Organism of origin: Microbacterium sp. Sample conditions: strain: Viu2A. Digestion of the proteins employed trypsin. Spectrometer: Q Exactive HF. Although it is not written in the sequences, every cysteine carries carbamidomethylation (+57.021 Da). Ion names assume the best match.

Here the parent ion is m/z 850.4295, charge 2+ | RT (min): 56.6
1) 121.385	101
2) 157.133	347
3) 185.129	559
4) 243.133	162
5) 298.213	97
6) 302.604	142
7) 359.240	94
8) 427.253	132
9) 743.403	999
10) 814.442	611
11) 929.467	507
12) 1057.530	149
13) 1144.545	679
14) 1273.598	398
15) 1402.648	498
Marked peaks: 359.24 [y(3)]; 743.40 [y(7)]; 814.44 [y(8)]; 929.47 [y(9)]; 1057.53 [y(10)]; 1144.55 [y(11)]; 1273.60 [y(12)]; 1402.65 [y(13)]; 185.13 [b(2)]; 298.21 [b(3)]; 427.25 [b(4)]; 157.13 [a(2)]; 243.13 [internal IE]
Candidates:
1) AIIEESQDAPEGTLAR (confident)
PTMs: none | Elemental formula: C71H118N20O28 | Error: +1.2 ppm | Intensity explained: 96% | Bonds covered: 9 of 15 | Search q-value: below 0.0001 | Neutral mass: 1698.844 Da | Residues the ladder does not order: A1-I2, P10-T13, L14-R16